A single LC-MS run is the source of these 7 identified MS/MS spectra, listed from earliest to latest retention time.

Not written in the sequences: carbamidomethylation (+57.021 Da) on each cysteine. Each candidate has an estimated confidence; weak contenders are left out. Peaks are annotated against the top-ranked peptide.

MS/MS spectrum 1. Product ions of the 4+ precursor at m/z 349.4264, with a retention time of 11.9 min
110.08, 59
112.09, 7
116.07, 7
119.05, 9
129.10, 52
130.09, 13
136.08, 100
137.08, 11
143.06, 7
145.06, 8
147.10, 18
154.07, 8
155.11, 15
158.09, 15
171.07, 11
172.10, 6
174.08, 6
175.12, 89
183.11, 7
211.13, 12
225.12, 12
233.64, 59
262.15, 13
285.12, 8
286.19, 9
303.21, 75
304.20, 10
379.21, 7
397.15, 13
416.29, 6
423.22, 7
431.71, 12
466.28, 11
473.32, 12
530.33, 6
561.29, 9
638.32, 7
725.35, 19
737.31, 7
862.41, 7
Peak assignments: 112.09 is immonium R-NH3, 136.08 is immonium Y, 145.06 is int SG, 158.09 is y1-NH3, 175.12 is y1, 183.11 is b2-NH3, 225.12 is y3-NH3++, 233.64 is y3++, 286.19 is y2-NH3, 303.21 is y2, 397.15 is int HSGD, 431.71 is y7++, 466.28 is y3, 638.32 is y5, 725.35 is y6, 862.41 is y7
Candidates:
1. KASM(ox)VHSGDYKR	0.99
Calculated monoisotopic mass: 1393.6772 Da; Explained intensity: 59%; Bonds covered: 6 of 11; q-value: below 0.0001; Protein: Large ribosomal subunit protein bL35 (rpmI, P66278)

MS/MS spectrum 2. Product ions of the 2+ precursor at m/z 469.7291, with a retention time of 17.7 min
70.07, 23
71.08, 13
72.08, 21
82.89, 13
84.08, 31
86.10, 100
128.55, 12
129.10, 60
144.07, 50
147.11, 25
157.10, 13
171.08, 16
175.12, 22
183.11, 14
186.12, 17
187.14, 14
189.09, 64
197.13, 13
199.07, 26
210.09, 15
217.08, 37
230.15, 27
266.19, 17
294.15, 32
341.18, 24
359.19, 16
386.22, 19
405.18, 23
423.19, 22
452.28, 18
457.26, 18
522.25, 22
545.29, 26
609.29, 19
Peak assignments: 72.08 is immonium V, 84.08 is immonium K-NH3, 86.10 is immonium L/I, 129.10 is y1-H2O, 147.11 is y1, 189.09 is a2, 199.07 is b2-H2O, 217.08 is b2, 230.15 is y2-CH4SO, 294.15 is y2, 405.18 is y3-H2O, 423.19 is y3, 522.25 is y4, 545.29 is y5-CH4SO, 609.29 is y5
Candidates:
1. DTLSVEM(ox)K	0.99
Calculated monoisotopic mass: 937.4426 Da; Explained intensity: 61%; Bonds covered: 6 of 7; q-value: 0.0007; Protein: Capsular polysaccharide biosynthesis protein Cps4E (cps4E, A0A0H2UNI5)

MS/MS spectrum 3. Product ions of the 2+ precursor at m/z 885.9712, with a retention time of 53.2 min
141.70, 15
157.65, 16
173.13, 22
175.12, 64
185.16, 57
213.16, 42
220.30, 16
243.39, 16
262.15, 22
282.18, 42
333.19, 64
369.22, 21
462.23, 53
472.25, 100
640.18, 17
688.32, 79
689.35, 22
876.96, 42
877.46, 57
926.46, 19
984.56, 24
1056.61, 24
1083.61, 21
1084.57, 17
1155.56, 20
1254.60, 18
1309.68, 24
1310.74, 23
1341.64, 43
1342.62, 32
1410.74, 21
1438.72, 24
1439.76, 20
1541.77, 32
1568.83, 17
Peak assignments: 175.12 is y1, 185.16 is a2, 213.16 is b2, 282.18 is b3-H2O, 333.19 is y3, 462.23 is y4, 472.25 is y8++, 688.32 is y6, 876.96 is prec-H2O++, 877.46 is prec-NH3++, 926.46 is y8-NH3, 1083.61 is b10, 1254.60 is y11-NH3, 1341.64 is y12-NH3
Candidates:
1. IVSISVNDRVPEEASR	0.90
Calculated monoisotopic mass: 1769.9272 Da; Explained intensity: 61%; Bonds covered: 6 of 15; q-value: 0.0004; Protein: Capsular polysaccharide biosynthesis protein CpsC (cpsC, Q97SJ6)

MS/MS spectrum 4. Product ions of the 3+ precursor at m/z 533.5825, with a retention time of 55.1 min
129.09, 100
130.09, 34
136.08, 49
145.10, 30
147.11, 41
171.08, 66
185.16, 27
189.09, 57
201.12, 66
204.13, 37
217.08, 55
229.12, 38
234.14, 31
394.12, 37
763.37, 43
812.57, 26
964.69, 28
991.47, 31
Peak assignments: 130.09 is y1-NH3, 136.08 is immonium Y, 147.11 is y1, 189.09 is a2, 201.12 is int DL-CO, 217.08 is b2, 229.12 is int DL, 234.14 is y2, 394.12 is int DYD, 763.37 is y6, 991.47 is y8
Candidates:
1. TDLDYDIHQYTSK	0.90
Calculated monoisotopic mass: 1597.7260 Da; Explained intensity: 61%; Bonds covered: 5 of 12; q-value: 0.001; Protein: Lysozyme (SP_0987, A0A0H2UPQ2)

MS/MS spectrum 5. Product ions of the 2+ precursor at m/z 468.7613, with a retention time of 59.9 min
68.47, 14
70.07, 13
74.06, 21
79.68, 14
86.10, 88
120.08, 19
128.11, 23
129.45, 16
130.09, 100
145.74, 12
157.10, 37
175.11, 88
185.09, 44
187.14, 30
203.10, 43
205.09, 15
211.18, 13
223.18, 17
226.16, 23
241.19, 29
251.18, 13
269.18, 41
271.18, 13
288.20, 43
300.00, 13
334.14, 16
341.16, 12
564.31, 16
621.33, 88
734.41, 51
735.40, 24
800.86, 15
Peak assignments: 74.06 is a1, 86.10 is immonium L/I, 120.08 is immonium F, 175.11 is a2, 185.09 is b2-H2O, 203.10 is b2, 271.18 is y2-NH3, 288.20 is y2, 564.31 is y4, 621.33 is y5, 734.41 is y6
Candidates:
1. TTLGFEIR	0.99
Calculated monoisotopic mass: 935.5076 Da; Explained intensity: 51%; Bonds covered: 4 of 7; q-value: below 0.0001; Protein: Sugar ABC transporter, permease protein (SP_0847, A0A0H2UPL3)

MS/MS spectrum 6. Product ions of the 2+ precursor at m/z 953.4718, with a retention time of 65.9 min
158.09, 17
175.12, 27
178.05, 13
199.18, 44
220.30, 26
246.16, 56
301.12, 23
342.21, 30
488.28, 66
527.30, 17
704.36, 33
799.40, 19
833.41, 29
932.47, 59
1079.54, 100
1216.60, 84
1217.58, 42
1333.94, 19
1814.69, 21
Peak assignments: 158.09 is y1-NH3, 175.12 is y1, 199.18 is a2, 246.16 is y2, 301.12 is int DAN, 342.21 is b3, 488.28 is y4, 704.36 is y6, 833.41 is y7, 932.47 is y8, 1079.54 is y9, 1216.60 is y10
Candidates:
1. LIDANYHFVETDIEAR	0.99
Calculated monoisotopic mass: 1904.9268 Da; Explained intensity: 78%; Bonds covered: 9 of 15; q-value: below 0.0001; Protein: Septation ring formation regulator EzrA (ezrA, Q97RK0)

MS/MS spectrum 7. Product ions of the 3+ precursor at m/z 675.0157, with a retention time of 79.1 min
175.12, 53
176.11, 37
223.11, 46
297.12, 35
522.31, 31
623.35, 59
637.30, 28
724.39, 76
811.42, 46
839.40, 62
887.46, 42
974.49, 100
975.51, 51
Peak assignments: 175.12 is y1, 522.31 is y4, 623.35 is y5, 724.39 is y6, 839.40 is b8, 887.46 is y7, 974.49 is y8
Candidates:
1. FTADHPGLPISYTTSFLR	0.90
Calculated monoisotopic mass: 2022.0211 Da; Explained intensity: 63%; Bonds covered: 7 of 17; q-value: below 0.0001; Protein: Pneumolysin (ply, P0C2J9)

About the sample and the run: Biological source: Streptococcus pneumoniae TIGR4. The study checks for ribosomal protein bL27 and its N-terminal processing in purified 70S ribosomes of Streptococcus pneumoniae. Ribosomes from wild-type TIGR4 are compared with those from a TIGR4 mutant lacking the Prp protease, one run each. The sample: strain: TIGR4; material: purified 70S ribosome; genotype: wild type; extract: in-gel trypsin digest, three gel slices. Protease used: trypsin. MS used: Q Exactive HF.